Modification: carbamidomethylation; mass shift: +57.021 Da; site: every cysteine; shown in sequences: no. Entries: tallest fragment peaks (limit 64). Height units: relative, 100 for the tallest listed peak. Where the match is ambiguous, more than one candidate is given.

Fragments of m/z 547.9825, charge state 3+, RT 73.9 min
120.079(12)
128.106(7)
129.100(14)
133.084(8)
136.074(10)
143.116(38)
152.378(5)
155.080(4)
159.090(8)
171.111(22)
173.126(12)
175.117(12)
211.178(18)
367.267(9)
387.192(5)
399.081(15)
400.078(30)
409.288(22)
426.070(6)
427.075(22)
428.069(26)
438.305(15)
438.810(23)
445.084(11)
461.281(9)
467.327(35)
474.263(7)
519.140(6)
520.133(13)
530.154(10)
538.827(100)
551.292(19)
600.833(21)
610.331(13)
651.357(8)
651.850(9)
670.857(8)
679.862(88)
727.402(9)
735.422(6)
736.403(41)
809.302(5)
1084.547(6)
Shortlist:
  GLLGTVGTIAREEGLR [fairly high]
Elemental formula: C70H124N22O23
Theoretical neutral mass: 1640.9210 Da
Mass error: +2.9 ppm
Share of listed intensity explained: 33%
Cleavages seen: 6 of 15
From protein: Mitochondrial uncoupling protein 1 (PUMP1, O81845)
Taxon: Arabidopsis thaliana
What each peak is:
ion	m/z
a2	143.116
b2	171.111
y1	175.117
y4	474.263
y11^2	600.833
y12^2	651.357
y13-18^2	670.857
y13^2	679.862
y14-18^2	727.402
y14^2	736.403

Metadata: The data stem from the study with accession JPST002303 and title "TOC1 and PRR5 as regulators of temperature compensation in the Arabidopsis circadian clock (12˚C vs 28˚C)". The sample originates from Arabidopsis thaliana. Proteins were digested with trypsin. Instrument: Orbitrap Exploris 480; fragmentation: HCD.